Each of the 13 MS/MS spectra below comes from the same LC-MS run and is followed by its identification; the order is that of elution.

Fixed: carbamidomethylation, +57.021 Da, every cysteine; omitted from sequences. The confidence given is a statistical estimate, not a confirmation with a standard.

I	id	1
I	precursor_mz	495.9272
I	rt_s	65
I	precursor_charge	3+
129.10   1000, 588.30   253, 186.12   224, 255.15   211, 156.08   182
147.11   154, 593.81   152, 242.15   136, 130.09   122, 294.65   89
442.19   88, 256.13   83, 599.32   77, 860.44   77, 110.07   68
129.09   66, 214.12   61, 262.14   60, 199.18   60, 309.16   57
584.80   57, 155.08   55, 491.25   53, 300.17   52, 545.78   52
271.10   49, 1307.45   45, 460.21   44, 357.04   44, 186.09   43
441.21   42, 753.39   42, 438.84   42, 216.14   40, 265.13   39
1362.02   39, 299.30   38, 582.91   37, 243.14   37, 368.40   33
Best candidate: GGGKPGTAGSKPGTADK (0.90)
Calculated mass: 1484.7583 Da | Observed mass: 1484.760 Da
Fragment assignments: 129.10 [y1-H2O], 130.09 [y1-NH3], 147.11 [y1], 243.14 [int(GGK)], 256.13 [int(PGT)], 262.14 [y2], 294.65 [y6++], 300.17 [b4], 442.19 [int(PGTAD)], 491.25 [y5], 584.80 [y13-H2O++], 588.30 [y6], 593.81 [y13++], 860.44 [y9]

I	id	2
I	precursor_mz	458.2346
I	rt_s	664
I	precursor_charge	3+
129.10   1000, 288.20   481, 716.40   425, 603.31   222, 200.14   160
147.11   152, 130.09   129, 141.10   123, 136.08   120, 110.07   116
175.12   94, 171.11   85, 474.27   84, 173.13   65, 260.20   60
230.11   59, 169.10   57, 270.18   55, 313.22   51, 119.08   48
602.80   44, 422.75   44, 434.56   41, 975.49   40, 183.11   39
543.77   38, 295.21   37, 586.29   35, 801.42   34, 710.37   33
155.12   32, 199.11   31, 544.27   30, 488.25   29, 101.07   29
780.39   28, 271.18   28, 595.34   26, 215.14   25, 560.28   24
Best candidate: APTQAGHDTAYLK (0.99)
Calculated mass: 1371.6783 Da | Observed mass: 1371.682 Da
Fragment assignments: 101.07 [immonium Q], 110.07 [immonium H], 129.10 [y1-H2O], 130.09 [y1-NH3], 136.08 [immonium Y], 141.10 [a2], 147.11 [y1], 169.10 [b2], 260.20 [y2], 434.56 [y12+++], 488.25 [y9++], 595.34 [y5], 602.80 [y11++], 710.37 [y6], 975.49 [y9]

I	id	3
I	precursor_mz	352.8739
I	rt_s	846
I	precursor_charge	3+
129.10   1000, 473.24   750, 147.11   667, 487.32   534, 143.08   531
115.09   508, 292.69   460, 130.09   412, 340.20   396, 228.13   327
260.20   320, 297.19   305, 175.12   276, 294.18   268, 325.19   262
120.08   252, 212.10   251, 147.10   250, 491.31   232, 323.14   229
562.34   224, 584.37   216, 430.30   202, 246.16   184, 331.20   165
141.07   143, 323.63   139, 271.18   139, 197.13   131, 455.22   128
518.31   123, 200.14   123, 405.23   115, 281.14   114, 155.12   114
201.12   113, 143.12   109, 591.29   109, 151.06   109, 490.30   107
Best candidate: KAASDPGGLLK (0.99)
Calculated mass: 1055.5975 Da | Observed mass: 1055.600 Da
Fragment assignments: 129.10 [y1-H2O], 130.09 [y1-NH3], 147.11 [y1], 200.14 [b2], 212.10 [int(PGG)], 228.13 [int(GGL)], 260.20 [y2], 271.18 [b3], 292.69 [y6++], 325.19 [int(PGGL)], 340.20 [b4-H2O], 430.30 [y4], 455.22 [b5-H2O], 473.24 [b5], 487.32 [y5], 584.37 [y6]

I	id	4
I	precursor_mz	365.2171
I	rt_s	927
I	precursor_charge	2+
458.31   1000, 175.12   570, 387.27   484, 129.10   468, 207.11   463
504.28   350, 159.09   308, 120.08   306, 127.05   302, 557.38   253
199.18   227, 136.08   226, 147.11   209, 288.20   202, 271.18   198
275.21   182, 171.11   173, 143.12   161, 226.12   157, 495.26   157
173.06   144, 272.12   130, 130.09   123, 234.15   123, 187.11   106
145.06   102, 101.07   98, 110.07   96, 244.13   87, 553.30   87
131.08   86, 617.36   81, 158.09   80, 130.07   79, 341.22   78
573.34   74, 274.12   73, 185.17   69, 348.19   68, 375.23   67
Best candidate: GDVAVLR (0.98)
Calculated mass: 728.4181 Da | Observed mass: 728.420 Da
Fragment assignments: 145.06 [a2], 158.09 [y1-NH3], 173.06 [b2], 175.12 [y1], 244.13 [a3], 271.18 [y2-NH3], 272.12 [b3], 288.20 [y2], 387.27 [y3], 458.31 [y4], 557.38 [y5]

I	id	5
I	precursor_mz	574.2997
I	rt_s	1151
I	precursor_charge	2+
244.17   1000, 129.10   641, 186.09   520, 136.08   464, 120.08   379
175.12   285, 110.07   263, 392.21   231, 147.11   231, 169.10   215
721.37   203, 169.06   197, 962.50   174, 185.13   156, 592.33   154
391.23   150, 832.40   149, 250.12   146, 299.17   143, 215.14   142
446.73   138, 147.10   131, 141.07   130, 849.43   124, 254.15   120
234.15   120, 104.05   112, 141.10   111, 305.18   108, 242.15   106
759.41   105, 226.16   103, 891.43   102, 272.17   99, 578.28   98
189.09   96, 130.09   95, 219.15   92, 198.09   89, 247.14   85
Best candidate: ANLQESISASK (0.99)
Calculated mass: 1146.5881 Da | Observed mass: 1146.585 Da
Fragment assignments: 129.10 [y1-H2O], 130.09 [y1-NH3], 147.11 [y1], 169.06 [b2-NH3], 186.09 [b2], 234.15 [y2], 299.17 [b3], 305.18 [y3], 392.21 [y4], 592.33 [y6], 721.37 [y7], 832.40 [y8-NH3], 849.43 [y8], 962.50 [y9]

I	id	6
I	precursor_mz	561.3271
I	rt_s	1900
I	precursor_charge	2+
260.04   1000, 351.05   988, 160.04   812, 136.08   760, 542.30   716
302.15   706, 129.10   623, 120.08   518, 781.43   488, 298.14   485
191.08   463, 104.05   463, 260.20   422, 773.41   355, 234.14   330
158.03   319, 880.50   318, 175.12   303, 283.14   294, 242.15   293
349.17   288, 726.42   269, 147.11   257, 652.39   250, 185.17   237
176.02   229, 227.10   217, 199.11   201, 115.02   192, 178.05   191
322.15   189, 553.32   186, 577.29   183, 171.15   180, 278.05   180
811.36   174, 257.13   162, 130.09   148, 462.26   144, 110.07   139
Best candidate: AGIVEVQHLR (0.90)
Calculated mass: 1120.6353 Da | Observed mass: 1120.640 Da
Fragment assignments: 110.07 [immonium H], 175.12 [y1], 242.15 [b3], 553.32 [y4], 652.39 [y5], 781.43 [y6], 880.50 [y7]

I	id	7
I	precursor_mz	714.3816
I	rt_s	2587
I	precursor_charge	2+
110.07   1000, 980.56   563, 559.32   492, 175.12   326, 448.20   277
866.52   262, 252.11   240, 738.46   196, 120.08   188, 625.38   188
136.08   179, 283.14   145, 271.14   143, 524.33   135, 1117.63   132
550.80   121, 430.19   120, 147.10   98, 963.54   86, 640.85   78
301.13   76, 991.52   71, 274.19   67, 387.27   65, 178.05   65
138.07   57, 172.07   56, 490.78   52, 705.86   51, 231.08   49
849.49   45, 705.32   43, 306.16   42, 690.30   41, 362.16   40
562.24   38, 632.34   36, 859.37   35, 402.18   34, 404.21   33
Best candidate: FYHNQLTHLVR (0.99)
Calculated mass: 1426.7470 Da | Observed mass: 1426.749 Da
Fragment assignments: 110.07 [immonium H], 120.08 [immonium F], 136.08 [immonium Y], 175.12 [y1], 252.11 [int(HN)], 274.19 [y2], 283.14 [a2], 301.13 [int(YH)], 387.27 [y3], 430.19 [b3-H2O], 448.20 [b3], 490.78 [y8++], 524.33 [y4], 550.80 [y9-NH3++], 559.32 [y9++], 562.24 [b4], 625.38 [y5], 632.34 [y10-NH3++], 640.85 [y10++], 690.30 [b5], 705.86 [p-NH3++], 738.46 [y6], 849.49 [y7-NH3], 866.52 [y7], 963.54 [y8-NH3], 980.56 [y8], 1117.63 [y9]

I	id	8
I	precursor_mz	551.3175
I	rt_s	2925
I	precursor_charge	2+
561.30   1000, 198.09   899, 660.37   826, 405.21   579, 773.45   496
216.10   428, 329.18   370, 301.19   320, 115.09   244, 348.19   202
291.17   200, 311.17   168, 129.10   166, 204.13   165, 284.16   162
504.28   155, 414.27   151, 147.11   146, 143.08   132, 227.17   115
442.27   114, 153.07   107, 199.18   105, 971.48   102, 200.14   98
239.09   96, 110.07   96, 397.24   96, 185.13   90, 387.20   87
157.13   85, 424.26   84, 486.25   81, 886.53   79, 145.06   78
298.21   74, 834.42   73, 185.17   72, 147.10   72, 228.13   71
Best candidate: GSALLVGVGGSGK (0.99)
Calculated mass: 1100.6190 Da | Observed mass: 1100.620 Da
Fragment assignments: 129.10 [y1-H2O], 145.06 [b2], 147.11 [y1], 157.13 [int(AL-CO)], 185.13 [int(AL)], 198.09 [b3-H2O], 199.18 [int(LL-CO)], 204.13 [y2], 216.10 [b3], 227.17 [int(LL)], 291.17 [y3], 298.21 [int(ALL)], 301.19 [a4], 311.17 [b4-H2O], 329.18 [b4], 348.19 [y4], 387.20 [y5-H2O], 405.21 [y5], 414.27 [a5], 424.26 [b5-H2O], 442.27 [b5], 504.28 [y6], 561.30 [y7], 660.37 [y8], 773.45 [y9], 886.53 [y10]

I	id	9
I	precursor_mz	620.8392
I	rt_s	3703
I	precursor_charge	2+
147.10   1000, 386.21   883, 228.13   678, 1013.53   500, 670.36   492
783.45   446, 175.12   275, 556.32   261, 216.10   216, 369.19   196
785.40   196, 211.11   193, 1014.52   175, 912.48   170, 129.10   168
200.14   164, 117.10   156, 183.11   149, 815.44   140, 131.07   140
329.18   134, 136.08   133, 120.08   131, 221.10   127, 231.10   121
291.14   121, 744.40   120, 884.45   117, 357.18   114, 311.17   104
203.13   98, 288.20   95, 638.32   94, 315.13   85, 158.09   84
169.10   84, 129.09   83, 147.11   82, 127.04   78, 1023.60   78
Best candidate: LNTELNGLPGGR (0.99)
Calculated mass: 1239.6571 Da | Observed mass: 1239.664 Da
Fragment assignments: 158.09 [y1-NH3], 175.12 [y1], 200.14 [a2], 211.11 [b2-NH3], 216.10 [int(NT)], 228.13 [b2], 231.10 [int(TE)], 311.17 [b3-H2O], 329.18 [b3], 357.18 [int(ELN)], 369.19 [y4-NH3], 386.21 [y4], 556.32 [y6], 670.36 [y7], 783.45 [y8], 912.48 [y9], 1013.53 [y10]

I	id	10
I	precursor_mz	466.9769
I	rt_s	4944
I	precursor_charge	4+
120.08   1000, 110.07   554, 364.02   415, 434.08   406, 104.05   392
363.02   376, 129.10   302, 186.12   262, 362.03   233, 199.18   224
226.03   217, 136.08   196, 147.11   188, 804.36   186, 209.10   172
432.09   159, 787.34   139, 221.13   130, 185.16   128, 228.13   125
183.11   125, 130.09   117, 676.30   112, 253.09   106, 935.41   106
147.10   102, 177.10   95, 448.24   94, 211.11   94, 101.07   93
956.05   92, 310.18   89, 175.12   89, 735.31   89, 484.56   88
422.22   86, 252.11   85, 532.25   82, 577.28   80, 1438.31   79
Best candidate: LNVAHTFFMQDNHYK (0.90)
Calculated mass: 1863.8726 Da | Observed mass: 1863.878 Da
Fragment assignments: 101.07 [immonium Q], 104.05 [immonium M], 110.07 [immonium H], 120.08 [immonium F], 129.10 [y1-H2O], 130.09 [y1-NH3], 136.08 [immonium Y], 147.11 [y1], 209.10 [int(AH)], 211.11 [b2-NH3], 228.13 [b2], 252.11 [int(NH)], 310.18 [y2], 422.22 [int(NVAH)], 676.30 [y5], 787.34 [y6-NH3], 804.36 [y6], 935.41 [y7]

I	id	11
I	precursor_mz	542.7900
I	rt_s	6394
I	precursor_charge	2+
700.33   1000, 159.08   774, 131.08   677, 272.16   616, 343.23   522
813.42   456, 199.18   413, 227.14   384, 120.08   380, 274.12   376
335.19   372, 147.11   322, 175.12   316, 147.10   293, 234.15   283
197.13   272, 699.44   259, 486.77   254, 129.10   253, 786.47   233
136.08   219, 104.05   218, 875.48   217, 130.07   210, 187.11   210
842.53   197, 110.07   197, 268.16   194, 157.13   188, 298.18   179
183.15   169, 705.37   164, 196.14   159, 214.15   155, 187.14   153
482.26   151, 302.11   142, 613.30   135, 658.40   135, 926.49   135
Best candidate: SALISMFTSK (0.99)
Calculated mass: 1083.5634 Da | Observed mass: 1083.565 Da
Fragment assignments: 104.05 [immonium M], 120.08 [immonium F], 129.10 [y1-H2O], 131.08 [a2], 147.11 [y1], 159.08 [b2], 234.15 [y2], 272.16 [b3], 335.19 [y3], 482.26 [y4], 613.30 [y5], 700.33 [y6], 813.42 [y7], 926.49 [y8]

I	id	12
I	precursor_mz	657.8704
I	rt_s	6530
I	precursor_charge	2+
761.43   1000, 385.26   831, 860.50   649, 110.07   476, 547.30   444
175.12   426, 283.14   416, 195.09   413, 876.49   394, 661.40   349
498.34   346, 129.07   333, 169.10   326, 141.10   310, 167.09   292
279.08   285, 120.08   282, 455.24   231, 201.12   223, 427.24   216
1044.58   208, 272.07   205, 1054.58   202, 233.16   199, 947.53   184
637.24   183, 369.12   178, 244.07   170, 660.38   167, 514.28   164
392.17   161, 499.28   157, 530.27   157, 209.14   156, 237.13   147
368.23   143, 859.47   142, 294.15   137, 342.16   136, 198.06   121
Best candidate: LFGHVTLPQFR (0.99)
Calculated mass: 1313.7244 Da | Observed mass: 1313.726 Da
Fragment assignments: 110.07 [immonium H], 120.08 [immonium F], 175.12 [y1], 233.16 [a2], 294.15 [int(GHV)], 342.16 [int(FGH)], 427.24 [a4], 455.24 [b4], 499.28 [y8++], 530.27 [y4-NH3], 547.30 [y4], 660.38 [y5], 761.43 [y6], 860.50 [y7], 1054.58 [y9]

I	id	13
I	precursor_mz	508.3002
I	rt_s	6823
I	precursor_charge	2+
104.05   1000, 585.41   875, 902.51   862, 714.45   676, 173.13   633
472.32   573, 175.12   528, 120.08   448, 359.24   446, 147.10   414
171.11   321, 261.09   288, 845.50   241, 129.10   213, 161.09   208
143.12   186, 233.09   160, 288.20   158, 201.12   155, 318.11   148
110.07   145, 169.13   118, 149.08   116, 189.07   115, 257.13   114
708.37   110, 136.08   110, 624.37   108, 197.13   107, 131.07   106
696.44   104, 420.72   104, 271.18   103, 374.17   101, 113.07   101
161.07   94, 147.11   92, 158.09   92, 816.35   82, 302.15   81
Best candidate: LGMELLALR (0.90)
Calculated mass: 1014.5896 Da | Observed mass: 1014.586 Da
Fragment assignments: 104.05 [immonium M], 143.12 [a2], 158.09 [y1-NH3], 161.07 [int(GM-CO)], 171.11 [b2], 175.12 [y1], 189.07 [int(GM)], 233.09 [int(ME-CO)], 261.09 [int(ME)], 271.18 [y2-NH3], 288.20 [y2], 302.15 [b3], 318.11 [int(GME)], 359.24 [y3], 374.17 [int(MEL)], 472.32 [y4], 585.41 [y5], 696.44 [y6-H2O], 714.45 [y6], 845.50 [y7], 902.51 [y8]

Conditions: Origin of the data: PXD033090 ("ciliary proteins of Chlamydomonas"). The sample was prepared from Chlamydomonas reinhardtii. The sample: strain: 21gr (CC-1690, mt+); genotype: wild type; material: cilia. Proteolytic enzyme: trypsin. Mass spectrometer Q Exactive HF, fragmentation HCD.